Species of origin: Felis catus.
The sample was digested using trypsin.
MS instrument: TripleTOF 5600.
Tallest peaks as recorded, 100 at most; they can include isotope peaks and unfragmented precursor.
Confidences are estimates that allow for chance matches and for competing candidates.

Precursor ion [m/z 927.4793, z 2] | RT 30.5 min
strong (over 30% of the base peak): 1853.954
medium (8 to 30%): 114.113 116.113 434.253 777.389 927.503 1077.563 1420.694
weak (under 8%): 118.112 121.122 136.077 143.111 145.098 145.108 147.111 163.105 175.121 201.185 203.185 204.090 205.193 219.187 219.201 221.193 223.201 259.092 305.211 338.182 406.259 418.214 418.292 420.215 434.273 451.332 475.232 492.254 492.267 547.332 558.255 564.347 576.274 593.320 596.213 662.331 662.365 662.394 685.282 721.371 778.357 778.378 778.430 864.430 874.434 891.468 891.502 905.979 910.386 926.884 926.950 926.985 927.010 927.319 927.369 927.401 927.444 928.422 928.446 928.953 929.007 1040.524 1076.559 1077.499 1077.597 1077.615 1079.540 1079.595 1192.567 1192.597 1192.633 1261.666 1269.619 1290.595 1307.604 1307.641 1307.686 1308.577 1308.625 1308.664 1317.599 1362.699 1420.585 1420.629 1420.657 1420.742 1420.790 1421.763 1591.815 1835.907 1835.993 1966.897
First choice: [iTRAQ8plex]-EIDDSVLGQTGPYR
Probability correct: 0.99
PTMs: an iTRAQ 8-plex tag on the N-terminus
Calculated mass: 1852.9474 Da
Precursor mass error: -1.8 ppm
Intensity explained: 58%
Source protein: Mitochondrial import inner membrane translocase subunit TIM44 (TIMM44, A0ABI8AM27)
Taxon: Felis catus
Measured neutral mass: 1852.944 Da
Order taken from the database: G11-P12
Fragment assignments:
175.121 → y1
338.182 → y2
492.254 → y4
721.371 → y6
778.378 → y7
891.468 → y8
1077.563 → y10
1192.597 → y11
1307.641 → y12
1420.694 → y13
434.253 → b1
547.332 → b2
662.365 → b3
777.389 → b4
864.430 → b5
1076.559 → b7
1261.666 → b9
1362.699 → b10
418.214 → y3-NH3
475.232 → y4-NH3
576.274 → y5-NH3
874.434 → y8-NH3
1290.595 → y12-NH3
406.259 → a1
1853.954 → prec
136.077 → immonium Y
305.211 → cleaved tag
114.113 → reporter ion
116.113 → reporter ion
118.112 → reporter ion
121.122 → reporter ion